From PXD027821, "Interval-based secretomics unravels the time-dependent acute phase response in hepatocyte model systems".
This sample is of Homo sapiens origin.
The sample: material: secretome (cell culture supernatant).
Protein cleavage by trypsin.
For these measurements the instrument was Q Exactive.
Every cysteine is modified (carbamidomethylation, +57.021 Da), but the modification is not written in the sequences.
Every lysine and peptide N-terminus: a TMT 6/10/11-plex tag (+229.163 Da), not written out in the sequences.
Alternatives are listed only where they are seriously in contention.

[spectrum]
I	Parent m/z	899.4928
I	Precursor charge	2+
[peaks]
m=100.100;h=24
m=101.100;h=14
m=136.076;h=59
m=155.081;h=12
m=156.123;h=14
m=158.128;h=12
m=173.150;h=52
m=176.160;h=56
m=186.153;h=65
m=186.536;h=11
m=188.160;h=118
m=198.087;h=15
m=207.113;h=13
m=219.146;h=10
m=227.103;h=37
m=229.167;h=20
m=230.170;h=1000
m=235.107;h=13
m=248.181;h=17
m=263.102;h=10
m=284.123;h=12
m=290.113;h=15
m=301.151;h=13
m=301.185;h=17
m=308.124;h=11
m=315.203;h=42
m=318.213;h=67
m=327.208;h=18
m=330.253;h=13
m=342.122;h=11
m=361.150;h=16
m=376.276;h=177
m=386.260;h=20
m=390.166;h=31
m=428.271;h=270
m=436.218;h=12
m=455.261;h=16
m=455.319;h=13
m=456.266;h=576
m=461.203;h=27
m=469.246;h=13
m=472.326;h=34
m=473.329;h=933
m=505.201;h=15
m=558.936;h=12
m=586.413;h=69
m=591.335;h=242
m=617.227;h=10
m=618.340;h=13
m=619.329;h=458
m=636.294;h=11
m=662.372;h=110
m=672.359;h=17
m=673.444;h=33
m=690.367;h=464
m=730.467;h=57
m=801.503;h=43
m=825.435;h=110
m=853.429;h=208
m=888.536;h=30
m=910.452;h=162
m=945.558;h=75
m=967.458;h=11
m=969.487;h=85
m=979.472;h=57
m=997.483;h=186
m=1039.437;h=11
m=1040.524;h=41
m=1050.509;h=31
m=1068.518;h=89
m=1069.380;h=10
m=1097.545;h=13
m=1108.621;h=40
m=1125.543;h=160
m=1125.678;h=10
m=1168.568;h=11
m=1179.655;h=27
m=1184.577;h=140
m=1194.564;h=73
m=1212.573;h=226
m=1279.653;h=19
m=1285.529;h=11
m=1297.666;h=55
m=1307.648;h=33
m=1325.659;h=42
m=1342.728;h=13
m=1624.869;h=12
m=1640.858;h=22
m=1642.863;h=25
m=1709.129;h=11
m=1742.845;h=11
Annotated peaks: y1 at 376.276 | y2 at 473.329 | y3 at 586.413 | y4 at 673.444 | y5 at 730.467 | y6 at 801.503 | y7 at 888.536 | y8 at 945.558 | y9 at 1108.621 | y10 at 1179.655 | y11 at 1342.728 | b2 at 456.266 | b3 at 619.329 | b4 at 690.367 | b5 at 853.429 | b6 at 910.452 | b7 at 997.483 | b8 at 1068.518 | b9 at 1125.543 | b10 at 1212.573 | b11 at 1325.659 | y2-H2O at 455.319 | b4-H2O at 672.359 | b7-H2O at 979.472 | b8-H2O at 1050.509 | b10-H2O at 1194.564 | b11-H2O at 1307.648 | a2 at 428.271 | a3 at 591.335 | a4 at 662.372 | a5 at 825.435 | a7 at 969.487 | a8 at 1040.524 | a9 at 1097.545 | a10 at 1184.577 | a11 at 1297.666 | internal YA-CO at 207.113 | internal YA at 235.107 | internal YGS-H2O at 290.113 | internal YGS at 308.124 | immonium Y at 136.076 | intact tag at 230.170
Candidate peptides:
1. PEYAYGSAGSLPK (99%)
Mods: only the fixed ones
Formula: C77[13C]8H130N16[15N]2O24
Explained intensity: 86%
Cleavages seen: 11 of 12
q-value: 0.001
From protein: Peptidyl-prolyl cis-trans isomerase FKBP5 (FKBP5, Q13451)
Location: 109-121
Order not fixed by the main ion series: P1-E2